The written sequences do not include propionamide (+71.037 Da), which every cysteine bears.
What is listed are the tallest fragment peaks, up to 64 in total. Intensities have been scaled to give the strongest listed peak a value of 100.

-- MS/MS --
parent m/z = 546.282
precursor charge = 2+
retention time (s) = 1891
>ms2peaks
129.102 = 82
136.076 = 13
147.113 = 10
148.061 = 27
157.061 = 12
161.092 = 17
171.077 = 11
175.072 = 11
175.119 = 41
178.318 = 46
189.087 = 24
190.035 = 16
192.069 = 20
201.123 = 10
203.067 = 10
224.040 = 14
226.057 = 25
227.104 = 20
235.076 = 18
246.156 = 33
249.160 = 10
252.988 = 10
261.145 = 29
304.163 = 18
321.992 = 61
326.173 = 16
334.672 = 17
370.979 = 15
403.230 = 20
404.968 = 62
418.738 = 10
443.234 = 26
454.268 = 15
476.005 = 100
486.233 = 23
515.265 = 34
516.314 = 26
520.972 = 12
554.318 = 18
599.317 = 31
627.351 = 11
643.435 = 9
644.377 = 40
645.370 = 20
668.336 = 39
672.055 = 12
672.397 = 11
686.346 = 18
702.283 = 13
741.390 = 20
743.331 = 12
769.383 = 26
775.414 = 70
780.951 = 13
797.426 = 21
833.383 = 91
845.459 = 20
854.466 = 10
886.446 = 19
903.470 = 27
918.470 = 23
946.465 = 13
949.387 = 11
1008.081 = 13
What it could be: {"TSQMQLVER": "99%"}
Calculated mass: 1090.5441 Da
Intensity explained: 22%
Cleavage: one end was not made by the enzyme
Explained peaks:
- y6, 775.414
- y1, 175.119
- y5, 644.377
- y7, 903.470
- y7-H2O^2, 443.234
- y4, 516.314
- b2, 189.087
- y3, 403.230
- y7-NH3, 886.446
- y2, 304.163
- a2, 161.092
- y5-NH3, 627.351
- b2-H2O, 171.077

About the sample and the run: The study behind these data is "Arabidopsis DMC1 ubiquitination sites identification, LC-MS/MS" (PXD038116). Sample conditions: organism: Arabidopsis thaliana; material: recombinant DMC1 protein purified from Escherichia coli; treatment: in vitro ubiquitination assay. Enzyme: trypsin. The instrument in this experiment was Orbitrap Fusion Lumos.